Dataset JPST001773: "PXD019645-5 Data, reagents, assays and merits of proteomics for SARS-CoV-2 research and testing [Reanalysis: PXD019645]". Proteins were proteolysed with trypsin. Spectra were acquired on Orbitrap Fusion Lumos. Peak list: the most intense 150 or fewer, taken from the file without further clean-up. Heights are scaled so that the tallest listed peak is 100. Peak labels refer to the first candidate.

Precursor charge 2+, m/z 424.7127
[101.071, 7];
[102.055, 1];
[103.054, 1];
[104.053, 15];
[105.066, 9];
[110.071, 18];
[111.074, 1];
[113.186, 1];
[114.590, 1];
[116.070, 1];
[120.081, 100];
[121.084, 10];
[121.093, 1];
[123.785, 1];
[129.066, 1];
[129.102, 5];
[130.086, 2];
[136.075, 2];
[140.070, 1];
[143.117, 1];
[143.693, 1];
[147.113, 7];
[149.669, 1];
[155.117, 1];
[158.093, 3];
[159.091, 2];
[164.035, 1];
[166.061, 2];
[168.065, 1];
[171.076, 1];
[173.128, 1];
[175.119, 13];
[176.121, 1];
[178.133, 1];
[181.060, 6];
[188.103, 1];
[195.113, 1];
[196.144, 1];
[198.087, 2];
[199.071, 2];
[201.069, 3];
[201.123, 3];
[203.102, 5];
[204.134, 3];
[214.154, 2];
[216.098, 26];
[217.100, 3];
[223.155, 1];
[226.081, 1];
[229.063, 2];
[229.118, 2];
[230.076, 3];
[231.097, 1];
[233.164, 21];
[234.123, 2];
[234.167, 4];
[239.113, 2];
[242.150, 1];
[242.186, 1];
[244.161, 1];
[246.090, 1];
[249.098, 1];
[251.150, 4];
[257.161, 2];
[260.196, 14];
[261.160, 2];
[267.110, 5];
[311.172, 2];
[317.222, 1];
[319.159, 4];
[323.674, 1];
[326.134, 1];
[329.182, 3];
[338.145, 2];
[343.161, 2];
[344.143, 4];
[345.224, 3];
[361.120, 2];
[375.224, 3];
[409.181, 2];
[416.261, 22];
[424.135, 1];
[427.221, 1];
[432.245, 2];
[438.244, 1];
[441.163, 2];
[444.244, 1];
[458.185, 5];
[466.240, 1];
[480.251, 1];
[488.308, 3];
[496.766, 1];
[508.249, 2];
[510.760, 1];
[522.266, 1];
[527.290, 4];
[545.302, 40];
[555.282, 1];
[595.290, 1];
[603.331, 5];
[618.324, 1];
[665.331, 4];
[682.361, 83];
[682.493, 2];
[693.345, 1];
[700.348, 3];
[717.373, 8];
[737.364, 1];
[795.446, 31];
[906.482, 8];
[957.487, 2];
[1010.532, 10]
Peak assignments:
147.113  y1
260.196  y2
375.224  y3
488.308  y4
603.331  y5
717.373  y6
246.090  b2
361.120  b3
129.102  y1-H2O
130.086  y1-NH3
242.186  y2-H2O
700.348  y6-NH3
229.063  b2-NH3
104.053  imm(M)
Candidate: MNDLDLK, 0.90
PTMs: none
Theoretical neutral mass: 847.4110 Da
Precursor mass error: -0.1 ppm
Explained intensity: 12%
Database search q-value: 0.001
Neutral mass: 847.411 Da